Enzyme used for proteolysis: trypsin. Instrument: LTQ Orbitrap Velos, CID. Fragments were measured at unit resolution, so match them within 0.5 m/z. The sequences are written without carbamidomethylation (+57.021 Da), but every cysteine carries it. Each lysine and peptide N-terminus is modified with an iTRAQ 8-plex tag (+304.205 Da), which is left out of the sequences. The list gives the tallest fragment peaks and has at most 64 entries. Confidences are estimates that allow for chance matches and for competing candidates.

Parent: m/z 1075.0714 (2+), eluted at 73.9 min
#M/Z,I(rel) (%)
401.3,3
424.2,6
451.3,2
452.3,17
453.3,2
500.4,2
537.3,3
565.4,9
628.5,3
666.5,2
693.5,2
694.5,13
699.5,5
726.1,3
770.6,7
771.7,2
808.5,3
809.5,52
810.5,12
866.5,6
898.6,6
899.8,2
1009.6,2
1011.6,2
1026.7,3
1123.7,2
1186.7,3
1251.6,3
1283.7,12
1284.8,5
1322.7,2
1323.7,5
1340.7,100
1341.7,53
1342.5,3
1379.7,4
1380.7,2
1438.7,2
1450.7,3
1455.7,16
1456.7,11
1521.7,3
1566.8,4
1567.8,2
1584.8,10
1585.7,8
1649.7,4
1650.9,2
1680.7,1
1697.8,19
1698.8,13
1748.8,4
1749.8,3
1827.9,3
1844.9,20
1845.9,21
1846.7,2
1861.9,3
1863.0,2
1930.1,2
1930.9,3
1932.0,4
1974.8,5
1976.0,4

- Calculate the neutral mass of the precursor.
  The value is 2148.128 Da, the product of (m/z − 1.00728) and 2.

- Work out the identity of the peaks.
  401.3 (y3 +LIR), 500.4 (y4 +V), 628.5 (y5 +Q), 699.5 (y6 +A), 770.6 (y7 +A), 898.6 (y8 +Q), 1026.7 (y9 +Q), 1186.7 (y10 +C), 1283.7 (y11 +P), 1340.7 (y12 +G), 1455.7 (y13 +D), 1584.8 (y14 +E), 1697.8 (y15 +L), 452.3 (b1 +F), 565.4 (b2 +L), 694.5 (b3 +E), 809.5 (b4 +D), 866.5 (b5 +G), 1123.7 (b7 +PC), 1251.6 (b8 +Q), 1379.7 (b9 +Q), 1450.7 (b10 +A), 1521.7 (b11 +A), 1649.7 (b12 +Q), 1748.8 (b13 +V), 1861.9 (b14 +L), 1323.7 (y12-NH3), 1438.7 (y13-NH3), 1566.8 (y14-H2O), 1844.9 (b14-NH3), 424.2 (a1), 537.3 (a2), 666.5 (a3), 453.3 (b1 M+1), 771.7 (y7 M+1), 810.5 (b4 M+1), 899.8 (y8 M+1), 1284.8 (y11 M+1), 1341.7 (y12 M+1), 1380.7 (b9 M+1), 1456.7 (y13 M+1), 1585.7 (y14 M+1), 1650.9 (b12 M+1), 1698.8 (y15 M+1), 1749.8 (b13 M+1), 1845.9 (b14-NH3 M+1), 1863.0 (b14 M+1)

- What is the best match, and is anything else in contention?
  FLEDGPCQQAAQVLIR - confident

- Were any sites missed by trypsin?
  Zero missed sites.